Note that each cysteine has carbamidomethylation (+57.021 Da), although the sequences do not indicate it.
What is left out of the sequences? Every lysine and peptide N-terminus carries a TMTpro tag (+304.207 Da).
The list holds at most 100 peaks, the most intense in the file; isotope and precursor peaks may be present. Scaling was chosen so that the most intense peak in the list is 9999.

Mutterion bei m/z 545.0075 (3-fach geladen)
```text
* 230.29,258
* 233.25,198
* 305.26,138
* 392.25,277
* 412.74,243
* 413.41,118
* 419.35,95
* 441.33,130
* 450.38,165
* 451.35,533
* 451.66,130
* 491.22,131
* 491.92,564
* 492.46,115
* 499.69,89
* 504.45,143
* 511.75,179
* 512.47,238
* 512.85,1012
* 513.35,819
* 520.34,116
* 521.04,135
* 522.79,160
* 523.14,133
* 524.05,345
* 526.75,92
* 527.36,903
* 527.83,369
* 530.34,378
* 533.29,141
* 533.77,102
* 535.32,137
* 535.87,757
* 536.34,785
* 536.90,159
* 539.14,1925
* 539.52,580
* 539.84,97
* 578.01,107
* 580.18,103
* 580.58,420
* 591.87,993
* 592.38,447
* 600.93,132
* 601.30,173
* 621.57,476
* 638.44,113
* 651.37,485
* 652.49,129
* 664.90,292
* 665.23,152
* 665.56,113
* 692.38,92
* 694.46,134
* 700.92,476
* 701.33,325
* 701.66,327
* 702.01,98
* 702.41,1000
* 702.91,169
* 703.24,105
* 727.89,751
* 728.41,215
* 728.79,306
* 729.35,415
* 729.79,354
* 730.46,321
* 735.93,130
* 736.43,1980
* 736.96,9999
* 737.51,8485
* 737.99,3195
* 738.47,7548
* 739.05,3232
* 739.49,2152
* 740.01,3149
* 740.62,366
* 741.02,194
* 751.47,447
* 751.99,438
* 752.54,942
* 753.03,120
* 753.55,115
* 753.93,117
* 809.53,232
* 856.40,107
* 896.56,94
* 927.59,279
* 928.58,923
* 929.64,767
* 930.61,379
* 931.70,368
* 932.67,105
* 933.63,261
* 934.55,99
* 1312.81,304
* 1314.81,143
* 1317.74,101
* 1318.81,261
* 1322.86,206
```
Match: SKGTAEK, probable, 90%
Error: -1.3 ppm | Cleavages seen: 6 of 6 | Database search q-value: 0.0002 | Protein: Integrin beta-1 (ITGB1, P05556) | Protein positions: 99-105 | Stretches of unproven order: none
Annotated peaks:
b1+	392.25
y1+	451.35
b4++	491.92
b5++	527.36
parent-H2O+++	539.14
y2+	580.58
b6++	591.87
y6++	621.57
y3+	651.37
y3+ isotope	652.49
y4+	752.54
y5+	809.53

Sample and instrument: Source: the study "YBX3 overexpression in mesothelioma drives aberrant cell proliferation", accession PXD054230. The sample analysed here came from Homo sapiens. OOPS (AGPC phase partition) interfaces and inputs solubilised in RapiGest, reduced, alkylated, trypsin digested, TMTpro labelled, high-pH reverse-phase fractionated; nano-LC C18 on Orbitrap Eclipse, DDA with TMT MS2/MS3. Digestion: trypsin. MS/MS fragmentation: CID. Fragment tolerance: 0.5 m/z.